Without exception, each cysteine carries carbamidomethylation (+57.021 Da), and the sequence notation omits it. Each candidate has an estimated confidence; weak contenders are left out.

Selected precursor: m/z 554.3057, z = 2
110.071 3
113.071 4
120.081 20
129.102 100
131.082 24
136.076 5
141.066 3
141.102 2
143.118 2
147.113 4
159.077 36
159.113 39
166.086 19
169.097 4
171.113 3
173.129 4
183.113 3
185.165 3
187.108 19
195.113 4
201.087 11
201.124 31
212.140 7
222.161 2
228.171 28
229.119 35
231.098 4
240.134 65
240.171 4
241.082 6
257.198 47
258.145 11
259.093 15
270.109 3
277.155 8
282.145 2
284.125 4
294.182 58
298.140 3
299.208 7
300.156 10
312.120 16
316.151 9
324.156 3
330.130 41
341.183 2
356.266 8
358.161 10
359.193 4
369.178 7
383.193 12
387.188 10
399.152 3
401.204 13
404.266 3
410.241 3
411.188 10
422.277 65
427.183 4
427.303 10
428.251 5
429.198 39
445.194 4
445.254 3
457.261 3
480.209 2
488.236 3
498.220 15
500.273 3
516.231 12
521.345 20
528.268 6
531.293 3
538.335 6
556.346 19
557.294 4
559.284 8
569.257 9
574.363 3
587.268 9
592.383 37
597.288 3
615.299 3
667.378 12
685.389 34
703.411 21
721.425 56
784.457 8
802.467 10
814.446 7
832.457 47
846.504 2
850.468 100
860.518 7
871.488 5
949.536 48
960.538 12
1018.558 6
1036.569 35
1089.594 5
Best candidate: ASVEEAVKKF (0.99)
PTMs: none
Chemical formula: C50H82N12O16
Calculated mass: 1106.5972 Da
Precursor error: -0.3 ppm
Intensity explained: 76%
Cleavages seen: 9 of 9
Peptide ends: one end was not made by the enzyme
Order taken from the database: none
Peak labels: 166.09 (y1); 294.18 (y2); 422.28 (y3); 521.35 (y4); 592.38 (y5); 721.43 (y6); 850.47 (y7); 949.54 (y8); 1036.57 (y9); 159.08 (b2); 258.15 (b3); 387.19 (b4); 516.23 (b5); 587.27 (b6); 277.16 (y2-NH3); 404.27 (y3-H2O); 703.41 (y6-H2O); 832.46 (y7-H2O); 1018.56 (y9-H2O); 141.07 (b2-H2O); 240.13 (b3-H2O); 369.18 (b4-H2O); 498.22 (b5-H2O); 569.26 (b6-H2O); 131.08 (a2); 359.19 (a4); 488.24 (a5); 143.12 (int AV-CO); 159.11 (int SV-CO); 169.10 (int SV-H2O); 171.11 (int AV); 187.11 (int SV); 201.09 (int EA); 201.12 (int VE-CO); 228.17 (int VK); 229.12 (int VE); 231.10 (int EE-CO); 241.08 (int EE-H2O); 257.20 (int KK); 259.09 (int EE); 282.15 (int EAV-H2O); 298.14 (int SVE-H2O); 299.21 (int AVK); 300.16 (int EAV); 312.12 (int EEA-H2O); 316.15 (int SVE); 330.13 (int EEA); 356.27 (int VKK); 358.16 (int VEE); 427.30 (int AVKK); 428.25 (int EAVK); 429.20 (int VEEA); 445.19 (int SVEE); 120.08 (Imm-F)

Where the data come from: The sample was taken from Caenorhabditis elegans. Conditions of this sample: strain: syp-4::ha(ie29); gfp::cosa-1(meIs8); genotype: HA-tagged SYP-4, GFP-tagged COSA-1; material: meiotic nuclei from germline; time: young adult (48 hours after L1); medium: peptone-enriched nematode growth medium with E. coli OP50; treatment: bait: anti-HA antibody (SYP-4::HA); extract: anti-HA immunoprecipitation, in-gel digestion. The proteins were cleaved with chymotrypsin.